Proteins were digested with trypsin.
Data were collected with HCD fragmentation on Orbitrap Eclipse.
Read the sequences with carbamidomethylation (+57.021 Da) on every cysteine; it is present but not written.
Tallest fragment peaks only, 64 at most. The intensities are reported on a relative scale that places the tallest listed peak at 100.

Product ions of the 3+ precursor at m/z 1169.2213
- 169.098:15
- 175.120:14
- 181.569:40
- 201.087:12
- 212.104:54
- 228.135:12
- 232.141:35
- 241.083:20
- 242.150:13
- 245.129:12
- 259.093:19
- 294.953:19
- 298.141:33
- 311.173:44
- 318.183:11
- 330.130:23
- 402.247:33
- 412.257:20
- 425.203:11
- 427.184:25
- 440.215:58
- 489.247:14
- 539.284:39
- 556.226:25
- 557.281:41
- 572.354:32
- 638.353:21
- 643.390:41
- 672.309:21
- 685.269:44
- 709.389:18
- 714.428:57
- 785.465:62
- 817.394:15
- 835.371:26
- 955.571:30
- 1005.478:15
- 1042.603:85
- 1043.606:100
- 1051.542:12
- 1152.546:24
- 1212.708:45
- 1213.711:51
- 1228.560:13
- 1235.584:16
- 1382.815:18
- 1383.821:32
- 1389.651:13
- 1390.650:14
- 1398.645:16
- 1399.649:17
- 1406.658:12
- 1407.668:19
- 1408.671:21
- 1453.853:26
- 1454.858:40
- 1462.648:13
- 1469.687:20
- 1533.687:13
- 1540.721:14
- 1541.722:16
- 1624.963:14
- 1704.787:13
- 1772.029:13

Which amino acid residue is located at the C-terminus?
Residue: arginine (R).

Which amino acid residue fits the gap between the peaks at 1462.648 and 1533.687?
Measured gap 71.039 versus residue mass 71.037: a match to alanine (A).

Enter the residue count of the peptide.
Length: 30 residues.

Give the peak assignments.
y1 +R 175.12, y2 +G 232.14, y5 +STH 557.28, y6 +D 672.31, y7 +Y 835.37, y8 +K[Acetyl] 1005.48, y9 +F 1152.55, y11 +YM[Oxidation] 1462.65, y12 +A 1533.69, y29++ 1704.79, b2 +PN 212.10, b3 +V 311.17, b4 +E 440.22, b5 +V 539.28, b6 +V 638.35, b7 +A 709.39, b10 +LND 1051.54, y10-CH4SO 1235.58, y11-CH4SO 1398.65, y12-CH4SO 1469.69, y13-CH4SO 1540.72, b24-H2O++ 1408.67, y11-CH4SO isotope 1399.65, y13-CH4SO isotope 1541.72

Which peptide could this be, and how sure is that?
PNVEVVALNDPFITNDYAAYM[Oxidation]FK[Acetyl]YDSTHGR
Conf.: firm, 99%

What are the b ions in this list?
b2, b3, b4, b5, b6, b7 and b10.